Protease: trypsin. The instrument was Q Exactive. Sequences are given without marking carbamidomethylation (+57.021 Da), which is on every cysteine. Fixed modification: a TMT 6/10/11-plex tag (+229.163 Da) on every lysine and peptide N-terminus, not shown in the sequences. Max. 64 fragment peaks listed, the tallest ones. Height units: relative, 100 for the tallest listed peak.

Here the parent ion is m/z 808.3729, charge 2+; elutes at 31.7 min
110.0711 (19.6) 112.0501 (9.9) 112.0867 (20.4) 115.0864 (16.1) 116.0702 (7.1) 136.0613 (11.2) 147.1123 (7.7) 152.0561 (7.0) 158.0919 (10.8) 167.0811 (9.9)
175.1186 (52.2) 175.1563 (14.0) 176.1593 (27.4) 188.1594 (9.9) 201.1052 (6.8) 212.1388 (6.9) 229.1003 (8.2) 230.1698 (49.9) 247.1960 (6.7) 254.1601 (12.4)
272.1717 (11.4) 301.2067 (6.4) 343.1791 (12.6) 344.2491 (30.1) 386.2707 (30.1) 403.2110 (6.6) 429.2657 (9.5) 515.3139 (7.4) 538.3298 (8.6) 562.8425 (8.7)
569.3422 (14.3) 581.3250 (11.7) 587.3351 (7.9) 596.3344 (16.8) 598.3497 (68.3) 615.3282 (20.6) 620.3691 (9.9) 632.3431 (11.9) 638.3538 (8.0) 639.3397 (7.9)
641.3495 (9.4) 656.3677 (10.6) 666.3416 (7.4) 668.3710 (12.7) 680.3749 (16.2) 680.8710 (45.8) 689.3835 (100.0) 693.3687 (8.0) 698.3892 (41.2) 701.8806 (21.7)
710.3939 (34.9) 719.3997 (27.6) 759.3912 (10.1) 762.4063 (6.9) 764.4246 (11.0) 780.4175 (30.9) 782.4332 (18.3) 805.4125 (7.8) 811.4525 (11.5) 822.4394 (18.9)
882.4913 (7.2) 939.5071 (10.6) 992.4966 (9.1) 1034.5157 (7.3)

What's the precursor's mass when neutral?
1614.731 Da, which is the difference m/z − 1.00728 multiplied by 2.

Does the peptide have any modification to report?
Yes. What should be reported: phosphorylation on T3 and phosphorylation on S5.

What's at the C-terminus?
R = arginine.

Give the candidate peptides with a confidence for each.
RET[+79.9663]PS[+79.9663]PRPMR
Probability correct: 0.99

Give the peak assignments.
y1 at 175.1186; y3 at 403.2110; y5 at 656.3677; b1 at 386.2707; b2 at 515.3139; y1-NH3 at 158.0919; y5-NH3 at 639.3397; y7-H3PO4 at 822.4394; b3-H3PO4 at 598.3497; imm(R-NH3) at 112.0867; tag ion at 230.1698

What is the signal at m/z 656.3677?
The peak at m/z 656.3677 is assigned to y5, which represents the last 5 residues (PRPMR), charge 1+.